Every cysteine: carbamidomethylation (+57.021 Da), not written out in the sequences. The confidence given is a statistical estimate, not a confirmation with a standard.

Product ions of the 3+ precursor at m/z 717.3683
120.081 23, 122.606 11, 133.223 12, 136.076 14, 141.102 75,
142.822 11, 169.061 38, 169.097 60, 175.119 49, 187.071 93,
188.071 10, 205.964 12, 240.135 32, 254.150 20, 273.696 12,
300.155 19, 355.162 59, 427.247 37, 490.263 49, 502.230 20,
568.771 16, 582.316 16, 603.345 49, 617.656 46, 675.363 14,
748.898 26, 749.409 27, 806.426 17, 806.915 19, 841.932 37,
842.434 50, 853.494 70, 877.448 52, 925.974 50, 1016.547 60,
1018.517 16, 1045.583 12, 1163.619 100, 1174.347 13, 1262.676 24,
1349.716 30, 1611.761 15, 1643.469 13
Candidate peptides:
#1 EGLPAADFSVFYHLISIDR [secure]
Mods: none
Chemical formula: C100H148N24O29
Precursor error: -0.6 ppm
Cleavages seen: 13 of 18
Source protein: NADH-quinone oxidoreductase subunit C/D (nuoC, Q8XCW9)
Observed mass: 2149.083 Da
Peak labels: 120.081 imm(F) | 136.076 imm(Y) | 141.102 int. PA-CO | 169.061 b2-H2O | 169.097 int. PA | 175.119 y1 | 187.071 b2 | 240.135 int. PAA | 300.155 b3 | 355.162 int. PAAD | 427.247 y7^2 | 490.263 y4 | 502.230 int. PAADF | 582.316 y9^2 | 603.345 y5 | 617.656 y16^3 | 675.363 y11^2 | 748.898 y12^2 | 841.932 y14^2 | 842.434 y14^2 isotope | 853.494 y7 | 877.448 y15^2 | 925.974 y16^2 | 1016.547 y8 | 1163.619 y9 | 1262.676 y10 | 1349.716 y11

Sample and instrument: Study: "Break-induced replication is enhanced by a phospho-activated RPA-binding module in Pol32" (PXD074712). Species listed for the study: Escherichia coli and Saccharomyces cerevisiae. Protease: trypsin. Fragmentation by HCD; spectra measured on Orbitrap Exploris 480.